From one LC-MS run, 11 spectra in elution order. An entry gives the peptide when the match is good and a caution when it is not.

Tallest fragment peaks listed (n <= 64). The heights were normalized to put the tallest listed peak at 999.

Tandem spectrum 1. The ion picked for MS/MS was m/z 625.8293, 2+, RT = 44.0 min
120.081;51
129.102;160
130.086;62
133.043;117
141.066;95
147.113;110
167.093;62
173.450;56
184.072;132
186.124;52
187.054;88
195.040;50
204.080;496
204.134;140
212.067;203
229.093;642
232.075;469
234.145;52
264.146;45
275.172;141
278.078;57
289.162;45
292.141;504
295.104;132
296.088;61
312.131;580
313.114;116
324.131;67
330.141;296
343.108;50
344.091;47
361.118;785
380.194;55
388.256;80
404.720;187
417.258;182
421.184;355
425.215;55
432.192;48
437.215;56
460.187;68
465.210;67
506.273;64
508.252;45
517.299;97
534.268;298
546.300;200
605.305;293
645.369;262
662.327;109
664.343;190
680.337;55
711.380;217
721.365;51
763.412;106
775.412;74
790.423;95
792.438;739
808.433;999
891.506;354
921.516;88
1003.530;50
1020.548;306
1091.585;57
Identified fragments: y1-18 129.102 | y1-17 130.086 | y1 147.113 | y2-18 186.124 | y2 204.134 | b2-17 212.067 | b2 229.093 | y3 275.172 | b3-18 312.131 | b3-17 313.114 | b3 330.141 | y4 388.256 | y7^2+ 404.720 | int PH(cam)E 421.184 | b4-18 425.215 | int H(cam)EI 437.215 | int TIPH(cam) 506.273 | int H(cam)EIA 508.252 | y5 517.299 | int IPH(cam)E 534.268 | int PH(cam)EIA 605.305 | int PH(cam)EIAG 662.327 | y6 711.380 | y7-18 790.423 | y7 808.433 | y8 921.516
Best match: NNTIPH(cam)EIAGK
Confidence: moderate
Precursor neutral mass: 1249.644 Da

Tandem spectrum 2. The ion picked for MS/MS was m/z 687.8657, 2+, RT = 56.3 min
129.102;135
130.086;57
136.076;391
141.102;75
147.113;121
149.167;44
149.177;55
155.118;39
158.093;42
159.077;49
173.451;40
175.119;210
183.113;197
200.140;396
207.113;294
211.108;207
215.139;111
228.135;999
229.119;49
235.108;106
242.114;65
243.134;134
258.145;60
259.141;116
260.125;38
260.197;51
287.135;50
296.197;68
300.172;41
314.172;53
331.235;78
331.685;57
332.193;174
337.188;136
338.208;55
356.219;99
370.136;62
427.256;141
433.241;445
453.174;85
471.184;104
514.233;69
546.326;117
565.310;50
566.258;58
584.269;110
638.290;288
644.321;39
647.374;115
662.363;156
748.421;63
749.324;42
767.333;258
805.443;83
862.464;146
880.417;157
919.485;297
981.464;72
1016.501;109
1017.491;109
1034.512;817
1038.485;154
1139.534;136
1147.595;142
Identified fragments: y1-18 129.102 | y1-17 130.086 | y1 147.113 | int GT 159.077 | a2 200.140 | b2-17 211.108 | int TI 215.139 | b2 228.135 | int IN(deam) 229.119 | int GTT-18 242.114 | y2-17 258.145 | int GTT 260.125 | int TGQ 287.135 | y3 332.193 | y4 433.241 | y5 546.326 | y6 647.374 | y7 748.421 | y8 805.443 | y9 862.464 | y10 919.485 | y11-18 1016.501 | y11-17 1017.491 | y11 1034.512 | y12 1147.595
Best match: ININ(deam)GGGTTITGQK
Confidence: very high
Mass error: +1.3 ppm
Bond coverage: 11 of 13
Precursor neutral mass: 1373.717 Da
Residues the ladder does not order: I1-N2, G12-Q13

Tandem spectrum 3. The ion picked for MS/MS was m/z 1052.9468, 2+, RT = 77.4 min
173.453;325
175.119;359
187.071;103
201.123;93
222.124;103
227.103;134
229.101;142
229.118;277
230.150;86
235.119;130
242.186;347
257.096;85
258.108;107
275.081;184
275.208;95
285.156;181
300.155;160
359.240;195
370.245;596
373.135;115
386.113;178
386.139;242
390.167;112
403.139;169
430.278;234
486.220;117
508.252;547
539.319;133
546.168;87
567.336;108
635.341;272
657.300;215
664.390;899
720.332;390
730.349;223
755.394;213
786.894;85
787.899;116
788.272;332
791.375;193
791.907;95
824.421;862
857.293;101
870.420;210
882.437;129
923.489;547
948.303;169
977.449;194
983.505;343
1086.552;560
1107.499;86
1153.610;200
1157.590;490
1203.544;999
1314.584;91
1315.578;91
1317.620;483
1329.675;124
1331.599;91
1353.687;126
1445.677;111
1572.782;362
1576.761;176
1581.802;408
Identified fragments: y1 175.119 | a2 229.101 | b2 257.096 | y3 359.240 | b3 386.139 | int C(cam)NQ 403.139 | y4 430.278 | b4 546.168 | y5 567.336 | y6 664.390 | b6 788.272 | y7 824.421 | y8 923.489 | b7 948.303 | y9 1086.552 | y10 1157.590 | y11 1317.620 | y12 1445.677
Best match: C(pyrocam)IEC(cam)NQC(cam)AYVC(cam)PHAAIR
Confidence: moderate
Precursor neutral mass: 2103.879 Da

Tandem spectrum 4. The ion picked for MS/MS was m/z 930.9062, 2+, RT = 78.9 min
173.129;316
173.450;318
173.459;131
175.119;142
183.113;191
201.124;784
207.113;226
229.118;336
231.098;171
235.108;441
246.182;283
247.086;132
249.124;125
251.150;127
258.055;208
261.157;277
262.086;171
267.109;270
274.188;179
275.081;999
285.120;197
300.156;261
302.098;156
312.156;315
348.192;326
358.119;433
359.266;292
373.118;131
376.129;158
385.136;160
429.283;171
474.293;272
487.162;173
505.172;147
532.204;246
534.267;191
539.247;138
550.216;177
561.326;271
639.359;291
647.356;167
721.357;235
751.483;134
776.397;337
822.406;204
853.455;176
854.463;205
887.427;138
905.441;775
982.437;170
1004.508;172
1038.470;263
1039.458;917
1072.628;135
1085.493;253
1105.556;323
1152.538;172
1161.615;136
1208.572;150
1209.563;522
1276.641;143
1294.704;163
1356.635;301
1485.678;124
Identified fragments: y2 246.182 | a2 247.086 | b2-17 258.055 | b2 275.081 | b3-18 358.119 | y3 359.266 | b3 376.129 | y4 474.293 | b4-18 487.162 | b4 505.172 | y5 561.326 | y6 721.357 | y7 822.406 | y8 982.437 | y9 1039.458 | y10 1152.538 | y11 1209.563 | y12 1356.635 | y13 1485.678
Best match: NC(cam)TEFGIGC(cam)TC(cam)SN(deam)LVK
Confidence: very high
Mass error: +6.8 ppm
Bond coverage: 13 of 15
Precursor neutral mass: 1859.798 Da
Residues the ladder does not order: N1-C2, V15-K16

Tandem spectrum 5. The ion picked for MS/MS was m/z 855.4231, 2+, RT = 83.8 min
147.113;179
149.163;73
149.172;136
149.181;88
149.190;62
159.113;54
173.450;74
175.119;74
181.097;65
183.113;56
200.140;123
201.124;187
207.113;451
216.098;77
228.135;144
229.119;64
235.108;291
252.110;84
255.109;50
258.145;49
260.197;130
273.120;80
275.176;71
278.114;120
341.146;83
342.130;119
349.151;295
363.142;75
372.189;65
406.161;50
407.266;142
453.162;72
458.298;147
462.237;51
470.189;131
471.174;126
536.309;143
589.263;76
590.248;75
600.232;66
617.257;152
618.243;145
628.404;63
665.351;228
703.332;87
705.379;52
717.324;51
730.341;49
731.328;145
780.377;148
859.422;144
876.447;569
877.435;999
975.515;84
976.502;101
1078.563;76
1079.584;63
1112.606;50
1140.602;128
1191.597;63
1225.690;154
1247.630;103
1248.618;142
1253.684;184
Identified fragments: y1 147.113 | int NL-28 200.140 | a2 207.113 | int SQ 216.098 | int NL 228.135 | b2 235.108 | int GSQ-18 255.109 | int LGS 258.145 | y2 260.197 | int GSQ 273.120 | int YN 278.114 | int PN(deam)E 342.130 | b3 349.151 | int NLGS 372.189 | int EEF 406.161 | y3 407.266 | b4 462.237 | int PN(deam)EE 471.174 | y4 536.309 | b6-17 589.263 | int PN(deam)EEF 618.243 | y5 665.351 | b7-17 717.324 | int PN(deam)EEFI 731.328 | y6 780.377 | y7-18 859.422 | y7 877.435 | y8 976.502 | y10 1191.597 | y11 1248.618
Best match: AYNLGSQVPN(deam)EEFIK
Confidence: high
Could also be: AYNLGSQ(deam)VPNEEFIK (very low)
Mass error: +0.5 ppm
Bond coverage: 12 of 14
Precursor neutral mass: 1708.832 Da
Residues the ladder does not order: A1-Y2, S6-Q7

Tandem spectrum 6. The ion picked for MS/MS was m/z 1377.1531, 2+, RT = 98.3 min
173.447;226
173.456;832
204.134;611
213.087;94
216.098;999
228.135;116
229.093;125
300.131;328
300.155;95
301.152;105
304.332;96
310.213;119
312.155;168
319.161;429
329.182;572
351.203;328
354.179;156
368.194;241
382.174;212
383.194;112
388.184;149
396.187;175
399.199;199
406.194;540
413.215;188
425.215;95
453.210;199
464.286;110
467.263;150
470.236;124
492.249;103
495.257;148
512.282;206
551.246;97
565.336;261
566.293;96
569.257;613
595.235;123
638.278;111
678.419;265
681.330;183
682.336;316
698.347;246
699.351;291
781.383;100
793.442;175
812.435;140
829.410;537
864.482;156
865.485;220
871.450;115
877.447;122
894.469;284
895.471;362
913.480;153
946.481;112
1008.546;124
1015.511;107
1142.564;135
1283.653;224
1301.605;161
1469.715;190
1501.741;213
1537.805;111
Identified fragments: y2 204.134 | b2 216.098 | y3-18 301.152 | b3-17 312.155 | y3 319.161 | b3 329.182 | y4-18 388.184 | y4 406.194 | b4 492.249 | y5-18 551.246 | y5 569.257 | y6 682.336 | y7 829.410 | y9 1015.511 | y12 1301.605
Best match: TNIYTNTDAGTVSLGNDSVFLYSN(deam)GK as its M+1 isotope
Confidence: low
Precursor neutral mass: 2752.292 Da (M+1 peak)

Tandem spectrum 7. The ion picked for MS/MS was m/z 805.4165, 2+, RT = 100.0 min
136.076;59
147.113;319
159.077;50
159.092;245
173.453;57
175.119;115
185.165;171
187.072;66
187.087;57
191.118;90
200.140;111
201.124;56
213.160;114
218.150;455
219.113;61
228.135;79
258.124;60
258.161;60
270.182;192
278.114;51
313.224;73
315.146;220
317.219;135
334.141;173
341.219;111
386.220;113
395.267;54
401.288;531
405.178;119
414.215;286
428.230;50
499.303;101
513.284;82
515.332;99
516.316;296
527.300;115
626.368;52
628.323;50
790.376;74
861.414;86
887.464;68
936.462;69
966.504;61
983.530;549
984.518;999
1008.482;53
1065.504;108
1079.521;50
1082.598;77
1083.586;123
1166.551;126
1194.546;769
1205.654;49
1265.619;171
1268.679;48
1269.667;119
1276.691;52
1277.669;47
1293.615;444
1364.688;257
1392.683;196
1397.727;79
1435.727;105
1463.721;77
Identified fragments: y1 147.113 | a2 159.077 | b2 187.072 | y2-18 200.140 | y2-17 201.124 | y2 218.150 | int VVA 270.182 | y3 317.219 | b3 334.141 | b4 405.178 | b8 936.462 | b9 1065.504 | a10 1166.551 | b10 1194.546 | y10 1205.654 | a11 1265.619 | y11 1276.691 | b11 1293.615 | a12 1364.688 | b12 1392.683 | a13 1435.727 | b13 1463.721
Best match: N(deam)AFAFLRDEEVVAK
Confidence: very high
Mass error: +2.3 ppm
Bond coverage: 9 of 13
Precursor neutral mass: 1608.818 Da
Residues the ladder does not order: N1-A2, F5-D8

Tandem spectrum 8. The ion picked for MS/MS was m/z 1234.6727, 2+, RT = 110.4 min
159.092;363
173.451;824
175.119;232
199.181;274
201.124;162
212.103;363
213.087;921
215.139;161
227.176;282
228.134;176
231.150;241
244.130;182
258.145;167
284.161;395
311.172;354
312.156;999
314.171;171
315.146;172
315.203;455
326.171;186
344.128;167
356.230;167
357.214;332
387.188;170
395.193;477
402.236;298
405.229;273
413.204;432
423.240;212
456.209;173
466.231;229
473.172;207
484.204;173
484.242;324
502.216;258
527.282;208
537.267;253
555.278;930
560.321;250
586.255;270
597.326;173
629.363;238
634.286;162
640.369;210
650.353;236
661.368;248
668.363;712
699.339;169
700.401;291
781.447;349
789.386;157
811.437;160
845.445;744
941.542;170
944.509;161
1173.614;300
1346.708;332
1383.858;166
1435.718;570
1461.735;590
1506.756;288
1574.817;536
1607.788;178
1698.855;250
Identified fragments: a2 199.181 | y2-17 201.124 | b2 227.176 | int TAA 244.130 | int PDV 312.156 | y3 315.203 | int LPD 326.171 | int TAAI 357.214 | int DVTA 387.188 | y4 402.236 | int PDVT 413.204 | int PDVTA 484.242 | int PDVTAA 555.278 | y6 629.363 | y7 700.401 | b8 781.447 | y8-17 811.437 | y9 941.542 | y13 1346.708 | y14 1461.735 | y15 1574.817
Best match: ILPDVTAAIIN(deam)GNYALQANLSPAK
Confidence: high
Mass error: -0.6 ppm
Bond coverage: 10 of 23
Precursor neutral mass: 2467.331 Da
Residues the ladder does not order: P3-A8, G12-A15, L16-Q17, N19-L20, P22-K24

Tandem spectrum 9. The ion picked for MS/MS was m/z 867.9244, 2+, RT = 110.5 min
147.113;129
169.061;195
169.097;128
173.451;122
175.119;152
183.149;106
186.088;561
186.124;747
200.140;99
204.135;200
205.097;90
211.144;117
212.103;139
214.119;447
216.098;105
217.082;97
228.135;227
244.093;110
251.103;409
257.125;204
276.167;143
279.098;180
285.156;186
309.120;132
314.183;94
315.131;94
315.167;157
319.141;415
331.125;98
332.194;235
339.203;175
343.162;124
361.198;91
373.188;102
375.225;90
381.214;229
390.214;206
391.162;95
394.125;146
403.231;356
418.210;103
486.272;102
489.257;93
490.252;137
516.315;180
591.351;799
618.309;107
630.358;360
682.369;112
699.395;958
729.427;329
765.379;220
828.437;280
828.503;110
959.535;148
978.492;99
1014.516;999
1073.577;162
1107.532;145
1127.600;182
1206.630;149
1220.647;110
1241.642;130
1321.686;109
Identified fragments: y1 147.113 | a2 186.124 | b2 214.119 | b3 285.156 | y3 375.225 | y4 490.252 | y5 618.309 | y6 765.379 | y8 978.492 | y9 1107.532
Best match: NVAENVENVFQDLDK as its M+1 isotope
Confidence: high
Bond coverage: 9 of 14
Precursor neutral mass: 1733.834 Da (M+1 peak)
Residues the ladder does not order: N1-V2, E4-V6, N8-V9, L13-D14
Apparently also in the isolation window: DYNTNIWEPIQWR [z=2] - y1 175.119 | b2 279.098 | y2 361.198 | y3 489.257 | y5 699.395 | y6 828.437 | y7 1014.516 | y8 1127.600 | y9 1241.642

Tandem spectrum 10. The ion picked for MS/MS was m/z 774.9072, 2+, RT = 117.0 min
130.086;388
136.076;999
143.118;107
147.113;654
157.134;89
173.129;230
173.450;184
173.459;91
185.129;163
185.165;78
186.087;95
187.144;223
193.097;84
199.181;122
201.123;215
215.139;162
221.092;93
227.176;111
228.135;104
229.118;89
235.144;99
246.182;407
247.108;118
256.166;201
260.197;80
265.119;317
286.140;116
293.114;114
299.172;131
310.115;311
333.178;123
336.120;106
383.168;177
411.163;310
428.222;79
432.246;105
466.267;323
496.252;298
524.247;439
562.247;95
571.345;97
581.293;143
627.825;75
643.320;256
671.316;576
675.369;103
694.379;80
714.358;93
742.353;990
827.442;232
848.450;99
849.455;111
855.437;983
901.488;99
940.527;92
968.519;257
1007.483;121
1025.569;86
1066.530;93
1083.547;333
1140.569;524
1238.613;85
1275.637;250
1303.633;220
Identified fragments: y1-17 130.086 | imm(Y) 136.076 | y1 147.113 | int AL-28 157.134 | int AL 185.129 | int TL-28 187.144 | int GY-28 193.097 | int LI-28 199.181 | int ID-28 201.123 | int TL 215.139 | int GY 221.092 | int LI 227.176 | int ID 229.118 | y2 246.182 | int IDG 286.140 | b2 310.115 | int DGY 336.120 | a3 383.168 | b3 411.163 | b7^2+ 428.222 | y4 466.267 | a4 496.252 | b4 524.247 | y5 581.293 | b11-18^2+ 643.320 | b5 671.316 | y6 694.379 | a6 714.358 | b6 742.353 | a7 827.442 | b7 855.437 | a8 940.527 | b8 968.519 | y9 1025.569 | b9 1083.547 | b10 1140.569 | a11 1275.637 | b11 1303.633
Best match: DH(cam)TLFALIDGYVK
Confidence: moderate
Precursor neutral mass: 1547.800 Da

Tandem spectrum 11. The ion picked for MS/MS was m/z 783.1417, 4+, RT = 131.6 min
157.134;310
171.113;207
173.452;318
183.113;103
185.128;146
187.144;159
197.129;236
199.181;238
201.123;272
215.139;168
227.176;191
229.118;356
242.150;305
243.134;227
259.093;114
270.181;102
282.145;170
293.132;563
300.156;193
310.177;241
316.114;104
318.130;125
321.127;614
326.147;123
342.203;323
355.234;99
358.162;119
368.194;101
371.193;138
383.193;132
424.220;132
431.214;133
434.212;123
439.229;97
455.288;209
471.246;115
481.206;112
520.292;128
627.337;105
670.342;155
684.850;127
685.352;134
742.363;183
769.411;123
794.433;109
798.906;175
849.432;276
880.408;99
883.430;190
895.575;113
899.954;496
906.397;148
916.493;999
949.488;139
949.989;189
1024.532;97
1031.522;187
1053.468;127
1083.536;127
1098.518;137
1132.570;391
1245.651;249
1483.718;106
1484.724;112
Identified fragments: a2 157.134 | b2 185.128 | b3-18 282.145 | b3 300.156 | y2 310.177 | y3 424.220 | int TTLD 431.214 | y10^2+ 627.337 | y11^2+ 684.850 | y11^2+ isotope 685.352 | y12^2+ 742.363 | y13^2+ 798.906 | y14^2+ 849.432 | y7 883.430 | y15^2+ 899.954 | y16^2+ 949.488 | y16^2+ isotope 949.989 | b12-18 1083.536 | y12 1483.718 | y12 isotope 1484.724
Best match: ALDGTLDGLSASMVTTLDDTLRPFSQNYK
Confidence: high
Mass error: +1.3 ppm
Bond coverage: 12 of 28
Precursor neutral mass: 3128.538 Da
Residues the ladder does not order: A1-L2, G4-M13, T20-R22, P23-Q26, Y28-K29

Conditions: Organism of origin: Fusobacterium nucleatum subsp. nucleatum ATCC 23726. Enzyme used for proteolysis: trypsin. Instrument: Orbitrap Fusion, HCD.